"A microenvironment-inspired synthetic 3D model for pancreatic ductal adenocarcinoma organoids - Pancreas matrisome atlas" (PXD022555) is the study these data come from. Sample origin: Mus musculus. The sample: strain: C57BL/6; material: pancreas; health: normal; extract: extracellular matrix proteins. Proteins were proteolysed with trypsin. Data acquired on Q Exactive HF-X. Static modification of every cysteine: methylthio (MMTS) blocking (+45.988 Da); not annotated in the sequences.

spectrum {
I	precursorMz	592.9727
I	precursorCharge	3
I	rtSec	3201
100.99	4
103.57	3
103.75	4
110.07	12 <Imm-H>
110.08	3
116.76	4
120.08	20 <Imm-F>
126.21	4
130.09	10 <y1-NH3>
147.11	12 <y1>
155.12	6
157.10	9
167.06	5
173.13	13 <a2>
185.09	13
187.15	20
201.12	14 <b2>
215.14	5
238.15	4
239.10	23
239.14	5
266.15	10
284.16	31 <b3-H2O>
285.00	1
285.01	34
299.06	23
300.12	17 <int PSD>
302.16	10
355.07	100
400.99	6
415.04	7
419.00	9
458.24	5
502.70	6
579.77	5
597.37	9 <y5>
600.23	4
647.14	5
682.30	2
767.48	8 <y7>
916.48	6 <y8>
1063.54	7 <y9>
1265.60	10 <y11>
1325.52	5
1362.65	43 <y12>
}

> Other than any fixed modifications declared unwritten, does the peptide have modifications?
Nope.

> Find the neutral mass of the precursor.
1775.896 Da. Working: subtract the proton mass 1.00728 from the m/z, then multiply by 3.

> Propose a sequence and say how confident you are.
LSTLPSDFCGLTHLVK, probability 0.99

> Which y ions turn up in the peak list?
y1, y5, y7, y8, y9, y11 and y12.